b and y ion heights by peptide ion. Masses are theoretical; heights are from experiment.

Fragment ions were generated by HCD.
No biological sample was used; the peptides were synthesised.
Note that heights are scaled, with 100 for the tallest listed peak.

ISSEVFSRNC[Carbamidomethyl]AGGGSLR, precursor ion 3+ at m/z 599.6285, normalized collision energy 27
- [175.119,2] y1
- [201.123,18] b2
- [417.198,4] b4
- [489.278,3] y5
- [516.266,2] b5
- [524.259,4] y10^2
- [546.299,16] y6
- [567.775,21] y11^2
- [590.774,4] b10^2
- [617.337,6] y7
- [641.309,69] y12^2
- [683.314,1] b13^2
- [690.844,41] y13^2
- [755.365,19] y14^2
- [777.367,2] y8
- [798.881,100] y15^2
- [842.397,95] y16^2
- [891.410,2] y9

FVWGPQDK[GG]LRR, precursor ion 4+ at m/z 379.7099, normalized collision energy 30
- [175.119,23] y1
- [222.656,2] y3^2
- [247.144,15] b2
- [342.865,15] y7^3
- [343.725,34] y4^2
- [401.238,56] y5^2
- [433.223,3] b3
- [465.267,40] y6^2
- [490.245,41] b4
- [513.794,42] y7^2
- [542.305,100] y8^2
- [635.344,17] y9^2

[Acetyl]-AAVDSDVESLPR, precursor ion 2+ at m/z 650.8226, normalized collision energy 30
- [175.119,8] y1
- [185.092,39] b2
- [272.172,45] y2
- [284.160,30] b3
- [385.256,9] y3
- [399.187,9] b4
- [472.288,23] y4
- [486.219,3] b5
- [558.780,1] y10^2
- [601.246,6] b6
- [601.330,31] y5
- [700.399,21] y6
- [815.426,18] y7
- [902.458,38] y8
- [1017.485,100] y9
- [1116.553,7] y10

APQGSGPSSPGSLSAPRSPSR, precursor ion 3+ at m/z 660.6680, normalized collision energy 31
- [169.097,11] b2
- [175.119,3] y1
- [297.156,5] b3
- [354.177,7] b4
- [429.233,1] y8^2
- [441.209,6] b5
- [498.231,4] b6
- [557.802,2] y11^2
- [606.328,37] y12^2
- [649.844,15] y13^2
- [693.360,7] y14^2
- [741.887,51] y15^2
- [769.348,1] b9
- [770.397,61] y16^2
- [813.913,34] y17^2
- [842.424,100] y18^2
- [906.453,41] y19^2

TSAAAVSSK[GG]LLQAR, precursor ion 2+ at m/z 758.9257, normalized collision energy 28
- [175.119,5] y1
- [189.087,3] b2
- [246.156,11] y2
- [260.124,12] b3
- [331.161,15] b4
- [374.215,20] y3
- [402.198,22] b5
- [487.299,12] y4
- [501.267,11] b6
- [508.796,4] y8^2
- [558.330,6] y9^2
- [588.299,3] b7
- [593.849,6] y10^2
- [600.383,10] y5
- [629.367,8] y11^2
- [664.886,9] y12^2
- [708.402,3] y13^2
- [842.521,11] y6
- [917.469,2] b9
- [929.553,25] y7
- [1016.585,100] y8
- [1030.553,3] b10
- [1115.653,43] y9
- [1143.637,5] b11
- [1186.690,27] y10
- [1257.727,8] y11
- [1271.695,3] b12
- [1328.765,3] y12
- [1342.733,1] b13

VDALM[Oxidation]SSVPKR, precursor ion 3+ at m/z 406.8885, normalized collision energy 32
- [175.119,25] y1
- [200.637,3] y3^2
- [215.103,30] b2
- [286.140,6] b3
- [303.214,4] y2
- [337.203,3] y6^2
- [400.267,66] y3
- [410.721,37] y7^2
- [467.263,16] y8^2
- [499.335,15] y4
- [502.781,7] y9^2
- [560.295,9] y10^2
- [586.367,30] y5
- [673.399,100] y6
- [820.435,36] y7
- [933.519,3] y8

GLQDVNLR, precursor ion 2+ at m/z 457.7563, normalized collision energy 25
- [171.113,36] b2
- [175.119,9] y1
- [251.161,2] y4^2
- [288.203,10] y2
- [299.171,10] b3
- [372.704,42] y6^2
- [402.246,29] y3
- [414.198,5] b4
- [429.246,4] y7^2
- [501.314,27] y4
- [513.267,3] b5
- [616.341,97] y5
- [744.400,100] y6

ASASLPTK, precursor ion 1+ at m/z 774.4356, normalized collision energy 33
- [147.113,10] y1
- [159.076,4] b2
- [248.160,10] y2
- [317.146,11] b4
- [345.213,100] y3
- [430.230,2] b5
- [458.297,6] y4
- [545.329,2] y5
- [616.366,2] y6

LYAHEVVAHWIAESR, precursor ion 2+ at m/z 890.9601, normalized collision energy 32
- [175.119,13] y1
- [262.151,63] y2
- [277.155,24] b2
- [391.194,11] y3
- [462.231,32] y4
- [485.251,42] b4
- [510.767,5] b9^2
- [575.315,26] y5
- [584.317,5] y10^2
- [603.806,5] b10^2
- [614.293,84] b5
- [648.838,13] y11^2
- [713.362,55] b6
- [717.368,84] y12^2
- [752.886,55] y13^2
- [761.394,53] y6
- [812.430,29] b7
- [834.418,21] y14^2
- [883.467,24] b8
- [898.453,74] y7
- [969.490,95] y8
- [1020.526,13] b9
- [1068.558,100] y9
- [1167.627,92] y10
- [1206.605,5] b10
- [1296.670,76] y11
- [1319.690,5] b11
- [1433.728,13] y12
- [1504.766,8] y13
- [1519.769,5] b13

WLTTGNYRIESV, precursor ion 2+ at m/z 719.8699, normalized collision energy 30
- [118.086,7] y1
- [205.118,9] y2
- [300.171,30] b2
- [401.218,10] b3
- [519.764,4] y9^2
- [603.346,4] y5
- [617.814,5] b10^2
- [661.330,5] b11^2
- [766.409,8] y6
- [880.452,8] y7
- [937.474,29] y8
- [1038.521,37] y9
- [1139.569,100] y10
- [1234.621,6] b10
- [1252.653,15] y11

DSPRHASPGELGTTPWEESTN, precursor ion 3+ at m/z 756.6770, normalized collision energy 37
- [133.061,100] y1
- [203.066,5] b2
- [234.108,54] y2
- [297.143,3] b5^2
- [300.119,7] b3
- [321.140,8] y3
- [332.662,4] b6^2
- [376.178,17] b7^2
- [424.704,4] b8^2
- [453.215,18] b9^2
- [456.220,15] b4
- [517.736,75] b10^2
- [574.278,30] b11^2
- [593.279,15] b5
- [602.789,29] b12^2
- [653.313,9] b13^2
- [664.316,31] b6
- [703.837,13] b14^2
- [751.348,72] b7
- [752.363,23] b15^2
- [845.403,6] b16^2
- [862.358,6] y7
- [905.422,8] b9
- [909.924,3] b17^2
- [1034.465,36] b10
- [1147.549,9] b11
- [1204.571,9] b12
- [1305.618,3] b13
- [1406.666,3] b14

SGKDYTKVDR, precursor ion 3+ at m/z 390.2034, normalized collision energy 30
- [145.061,10] b2
- [175.119,39] y1
- [195.111,3] y3^2
- [259.158,13] y4^2
- [273.156,4] b3
- [290.146,31] y2
- [309.682,8] y5^2
- [388.183,26] b4
- [389.214,100] y3
- [391.214,20] y6^2
- [448.727,33] y7^2
- [512.775,16] y8^2
- [517.309,41] y4
- [541.285,29] y9^2
- [551.246,11] b5
- [618.357,20] y5
- [652.294,9] b6
- [780.389,2] b7
- [781.420,11] y6
- [896.447,17] y7

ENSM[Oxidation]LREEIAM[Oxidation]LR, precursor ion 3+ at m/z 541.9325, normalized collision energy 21
- [175.119,8] y1
- [244.093,10] b2
- [253.641,16] y4^2
- [288.203,26] y2
- [310.183,16] y5^2
- [435.238,23] y3
- [506.276,100] y4
- [517.277,78] y8^2
- [573.819,82] y9^2
- [619.360,44] y5
- [647.336,18] y10^2
- [690.852,88] y11^2
- [747.874,16] y12^2
- [748.402,17] y6
- [877.445,9] y7

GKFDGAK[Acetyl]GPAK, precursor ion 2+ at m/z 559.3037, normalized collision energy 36
- [147.113,20] y1
- [186.124,96] b2
- [218.150,7] y2
- [315.203,32] y3
- [333.192,30] b3
- [372.224,100] y4
- [402.206,2] b8^2
- [448.219,11] b4
- [466.745,1] y9^2
- [505.241,1] b5
- [530.793,10] y10^2
- [542.330,38] y5
- [576.278,3] b6
- [613.367,12] y6
- [670.388,74] y7
- [746.383,4] b7
- [785.415,74] y8
- [803.405,7] b8
- [932.484,97] y9
- [971.495,3] b10